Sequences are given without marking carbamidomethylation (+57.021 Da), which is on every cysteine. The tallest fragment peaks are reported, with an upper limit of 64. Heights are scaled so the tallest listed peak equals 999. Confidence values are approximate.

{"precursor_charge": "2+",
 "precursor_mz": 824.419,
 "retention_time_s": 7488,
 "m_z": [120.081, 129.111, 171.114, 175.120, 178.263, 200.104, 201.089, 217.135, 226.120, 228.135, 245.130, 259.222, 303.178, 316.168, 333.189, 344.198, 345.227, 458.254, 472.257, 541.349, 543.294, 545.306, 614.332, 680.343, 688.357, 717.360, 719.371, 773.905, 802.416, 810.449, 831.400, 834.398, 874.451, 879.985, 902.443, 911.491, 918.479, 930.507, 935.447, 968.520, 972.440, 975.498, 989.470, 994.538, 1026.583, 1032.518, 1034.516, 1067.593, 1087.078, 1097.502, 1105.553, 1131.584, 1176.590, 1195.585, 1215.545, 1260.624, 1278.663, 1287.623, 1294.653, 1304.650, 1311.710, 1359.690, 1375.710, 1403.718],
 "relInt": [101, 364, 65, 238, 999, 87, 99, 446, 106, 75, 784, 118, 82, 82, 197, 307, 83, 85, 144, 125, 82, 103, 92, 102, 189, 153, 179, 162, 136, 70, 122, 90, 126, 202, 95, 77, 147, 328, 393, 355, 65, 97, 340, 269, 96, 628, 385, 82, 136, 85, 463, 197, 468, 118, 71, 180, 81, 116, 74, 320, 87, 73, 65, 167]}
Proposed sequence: PFVQAAVTDISADASR, firm
Molecular formula: C71H114N20O25; Monoisotopic mass: 1646.8264 Da; Intensity explained: 40%; Cleavages seen: 10 of 15; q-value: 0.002; Protein match: Hypothetical conserved protein (RHE_PD00079, Q8KL08); Position in protein: 539-554; Organism: Rhizobium etli; Measured neutral mass: 1646.823 Da; Residues the ladder does not order: P1-F2, I10-D13, A14-S15
Marked peaks: 175.120 [y1+] | 333.189 [y3+] | 719.371 [y7+] | 834.398 [y8+] | 935.447 [y9+] | 1034.516 [y10+] | 1105.553 [y11+] | 1176.590 [y12+] | 1304.650 [y13+] | 1403.718 [y14+] | 245.130 [b2+] | 344.198 [b3+] | 472.257 [b4+] | 543.294 [b5+] | 614.332 [b6+] | 1287.623 [y13-NH3+] | 217.135 [a2+] | 120.081 [immonium F]

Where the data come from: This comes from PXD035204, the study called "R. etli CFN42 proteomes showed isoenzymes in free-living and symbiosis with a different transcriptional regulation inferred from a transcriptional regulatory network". The biological source of the sample is Rhizobium etli CFN 42. Recorded for this sample: strain: CFN42; material: bacteroids from root nodules; setting: symbiosis with Phaseolus vulgaris; time: 18 days post-inoculation. Proteins were subjected to digestion with trypsin. Instrument = LTQ; fragmentation = HCD.